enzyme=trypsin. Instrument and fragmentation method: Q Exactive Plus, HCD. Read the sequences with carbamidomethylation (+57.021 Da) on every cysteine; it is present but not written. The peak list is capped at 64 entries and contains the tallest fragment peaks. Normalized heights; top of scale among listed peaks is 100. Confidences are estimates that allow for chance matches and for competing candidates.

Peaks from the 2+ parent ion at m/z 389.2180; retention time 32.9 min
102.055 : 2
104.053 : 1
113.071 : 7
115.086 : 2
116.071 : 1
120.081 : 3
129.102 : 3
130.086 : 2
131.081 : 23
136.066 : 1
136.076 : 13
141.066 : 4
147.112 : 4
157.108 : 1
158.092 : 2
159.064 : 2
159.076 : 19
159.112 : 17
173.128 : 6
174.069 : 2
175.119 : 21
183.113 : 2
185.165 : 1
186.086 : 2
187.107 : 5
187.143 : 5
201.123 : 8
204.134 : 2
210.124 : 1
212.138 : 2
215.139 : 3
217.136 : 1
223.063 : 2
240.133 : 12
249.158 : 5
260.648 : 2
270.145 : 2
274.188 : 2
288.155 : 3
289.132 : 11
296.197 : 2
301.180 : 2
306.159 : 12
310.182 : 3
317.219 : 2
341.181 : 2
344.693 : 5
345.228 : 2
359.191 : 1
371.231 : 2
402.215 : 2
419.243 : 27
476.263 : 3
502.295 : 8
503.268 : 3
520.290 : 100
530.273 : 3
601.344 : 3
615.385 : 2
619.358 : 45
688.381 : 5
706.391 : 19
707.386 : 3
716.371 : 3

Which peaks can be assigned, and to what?
104.05 (imm. M), 131.08 (a2), 141.07 (b2-18), 157.11 (y1-18), 158.09 (y1-17), 159.08 (b2), 159.11 (int. SV-28), 173.13 (int. VT-28), 175.12 (y1), 183.11 (int. VT-18), 187.11 (int. SV), 187.14 (int. TI-28), 201.12 (int. VT), 215.14 (int. TI), 240.13 (b3-18), 260.65 (y4(2+)), 270.15 (int. SVT-18), 288.16 (int. SVT), 289.13 (y2-17), 301.18 (y5-18(2+)), 306.16 (y2), 310.18 (y5(2+)), 341.18 (b4-18), 344.69 (y6-18(2+)), 359.19 (b4), 402.22 (y3-17), 419.24 (y3), 503.27 (y4-17), 520.29 (y4), 601.34 (y5-18), 619.36 (y5), 688.38 (y6-18), 706.39 (y6)

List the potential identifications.
ASVTIMR
Estimated confidence: confident, 99%
Alternative assignments: none found

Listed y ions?
y1, y2, y3, y4, y5 and y6.

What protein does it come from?
Uncharacterized protein (Mp_1g20960, A0AAF6ASH0), residues 284 to 290 (shared; other genes: 1).